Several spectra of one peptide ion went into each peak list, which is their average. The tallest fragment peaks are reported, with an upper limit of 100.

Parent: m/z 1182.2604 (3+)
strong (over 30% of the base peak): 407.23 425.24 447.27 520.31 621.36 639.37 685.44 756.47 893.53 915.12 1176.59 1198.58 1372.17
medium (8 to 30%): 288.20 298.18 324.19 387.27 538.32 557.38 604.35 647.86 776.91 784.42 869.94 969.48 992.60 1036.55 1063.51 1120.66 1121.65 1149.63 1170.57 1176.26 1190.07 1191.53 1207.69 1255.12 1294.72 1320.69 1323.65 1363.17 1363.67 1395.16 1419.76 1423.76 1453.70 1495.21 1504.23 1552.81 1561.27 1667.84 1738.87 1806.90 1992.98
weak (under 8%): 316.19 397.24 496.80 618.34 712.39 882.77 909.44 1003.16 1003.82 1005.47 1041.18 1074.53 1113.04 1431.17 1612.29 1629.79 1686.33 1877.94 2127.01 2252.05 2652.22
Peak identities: 288.20 (y2); 387.27 (y3); 557.38 (y5); 685.44 (y6); 756.47 (y7); 893.53 (y8); 447.27 (y8^2); 992.60 (y9); 496.80 (y9^2); 1120.66 (y10); 1207.69 (y11); 604.35 (y11^2); 1294.72 (y12); 647.86 (y12^2); 1423.76 (y13); 712.39 (y13^2); 1552.81 (y14); 776.91 (y14^2); 1667.84 (y15); 1738.87 (y16); 869.94 (y16^2); 1063.51 (y20^2); 1113.04 (y21^2); 1198.58 (y23^2); 1255.12 (y24^2); 1323.65 (y25^2); 1372.17 (y26^2); 1453.70 (y27^2); 1504.23 (y28^2); 1074.53 (y30^3); 324.19 (b3); 425.24 (b4); 538.32 (b5); 639.37 (b6); 1036.55 (b9); 1149.63 (b10); 1320.69 (b12); 1419.76 (b13); 1806.90 (b17); 1877.94 (b18); 1992.98 (b19); 2652.22 (b25); 1395.16 (b26^2); 1190.07 (y23-NH3^2); 1363.17 (y26-H2O^2); 1363.67 (y26-NH3^2); 1495.21 (y28-H2O^2); 407.23 (b4-H2O); 520.31 (b5-H2O); 621.36 (b6-H2O); 784.42 (b7-H2O); 397.24 (a4); 1121.65 (a10); 1176.26 (parent-H2O^3); 1176.59 (parent-NH3^3); 298.18 (internal TLT-H2O); 316.19 (internal TLT); 618.34 (internal PHIGNV)
Peptide matches:
- Q[Gln->pyro-Glu]IVTLTYPHIGNVGTNDADEESSQVHAQGLVIR (confidence 99%)
Mods: cyclisation to pyroglutamate on Q1; Bond coverage: 24 of 32; From protein: Carbamoyl phosphate synthase small chain (carA, P0A6F1)

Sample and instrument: Species sampled: Escherichia coli. The spectra were recorded with HCD fragmentation.